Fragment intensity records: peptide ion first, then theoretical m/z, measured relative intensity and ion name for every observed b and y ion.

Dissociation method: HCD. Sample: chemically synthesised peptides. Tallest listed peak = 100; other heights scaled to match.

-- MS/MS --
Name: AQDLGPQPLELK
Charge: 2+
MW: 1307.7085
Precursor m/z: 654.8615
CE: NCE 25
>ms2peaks
* [147.113, 10.0] y1
* [200.103, 69.0] b2
* [260.197, 19.0] y2
* [315.130, 100.0] b3
* [389.239, 9.0] y3
* [412.747, 5.0] y7++
* [428.214, 23.0] b4
* [441.258, 4.0] y8++
* [485.235, 19.0] b5
* [497.800, 3.0] y9++
* [502.324, 1.0] y4
* [555.314, 3.0] y10++
* [599.376, 36.0] y5
* [619.343, 5.0] y11++
* [710.347, 7.0] b7
* [727.435, 1.0] y6
* [824.488, 42.0] y7
* [881.509, 74.0] y8
* [920.484, 2.0] b9
* [994.593, 17.0] y9
* [1049.526, 3.0] b10
* [1109.620, 46.0] y10
* [1162.610, 2.0] b11

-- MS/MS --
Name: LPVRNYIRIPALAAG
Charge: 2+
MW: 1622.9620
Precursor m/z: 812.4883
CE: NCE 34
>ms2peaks
* [147.076, 18.2] y2
* [211.144, 45.5] b2
* [218.114, 14.8] y3
* [310.213, 12.5] b3
* [331.198, 10.2] y4
* [466.314, 35.2] b4
* [499.287, 30.7] y6
* [506.806, 100.0] b8++
* [563.348, 19.3] b9++
* [580.357, 10.2] b5
* [612.372, 9.1] y7
* [647.393, 17.0] b11++
* [657.886, 17.0] y12++
* [703.935, 15.9] b12++
* [739.454, 37.5] b13++
* [743.420, 10.2] b6
* [755.946, 45.5] y14++
* [768.473, 14.8] y8
* [774.972, 30.7] b14++
* [856.504, 18.2] b7
* [881.557, 21.6] y9
* [1012.605, 9.1] b8
* [1044.620, 19.3] y10
* [1158.663, 61.4] y11

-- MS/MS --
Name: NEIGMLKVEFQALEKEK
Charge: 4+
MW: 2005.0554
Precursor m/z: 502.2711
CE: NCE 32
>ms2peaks
* [147.113, 17.0] y1
* [244.093, 48.0] b2
* [276.155, 10.0] y2
* [323.692, 11.0] y5++
* [357.177, 10.0] b3
* [359.211, 11.0] y6++
* [404.250, 26.0] y3
* [423.240, 6.0] y7++
* [450.254, 5.0] y11+++
* [487.949, 26.0] y12+++
* [496.774, 19.0] y8++
* [507.768, 2.0] b9++
* [531.629, 8.0] y13+++
* [533.293, 44.0] y4
* [550.636, 100.0] y14+++
* [561.295, 16.0] y9++
* [581.302, 2.0] b10++
* [588.331, 16.0] y15+++
* [610.830, 31.0] y10++
* [646.377, 47.0] y5
* [674.877, 29.0] y11++
* [717.414, 75.0] y6
* [731.419, 38.0] y12++
* [796.939, 7.0] y13++
* [825.450, 43.0] y14++
* [845.473, 11.0] y7
* [992.541, 10.0] y8
* [1014.529, 2.0] b9
* [1121.584, 7.0] y9
* [1220.652, 9.0] y10

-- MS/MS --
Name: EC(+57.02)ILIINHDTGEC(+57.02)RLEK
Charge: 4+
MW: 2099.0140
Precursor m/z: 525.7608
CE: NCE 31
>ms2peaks
* [147.113, 29.0] y1
* [276.155, 3.0] y2
* [290.081, 21.0] b2
* [353.189, 18.0] y5++
* [403.165, 12.0] b3
* [415.528, 15.0] y10+++
* [453.542, 17.0] y11+++
* [491.237, 59.0] y12+++
* [496.745, 17.0] y8++
* [516.249, 4.0] b4
* [528.931, 60.0] y13+++
* [554.259, 23.0] y9++
* [566.626, 35.0] y14+++
* [604.321, 19.0] y15+++
* [605.300, 3.0] b10++
* [622.788, 51.0] y10++
* [679.810, 73.0] y11++
* [705.371, 11.0] y5
* [736.352, 100.0] y12++
* [792.894, 69.0] y13++
* [849.436, 31.0] y14++
* [891.435, 11.0] y7
* [992.483, 14.0] y8
* [1107.510, 10.0] y9

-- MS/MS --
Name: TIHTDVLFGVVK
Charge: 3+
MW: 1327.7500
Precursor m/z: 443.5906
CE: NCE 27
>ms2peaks
* [147.113, 13.0] y1
* [246.181, 33.0] y2
* [275.173, 19.0] y5++
* [284.640, 8.0] b5++
* [331.715, 5.0] y6++
* [334.174, 3.0] b6++
* [345.250, 5.0] y3
* [352.198, 8.0] b3
* [390.716, 1.0] b7++
* [402.271, 59.0] y4
* [549.340, 100.0] y5
* [557.816, 3.0] y10++
* [568.273, 38.0] b5
* [662.424, 16.0] y6
* [667.341, 71.0] b6
* [780.425, 15.0] b7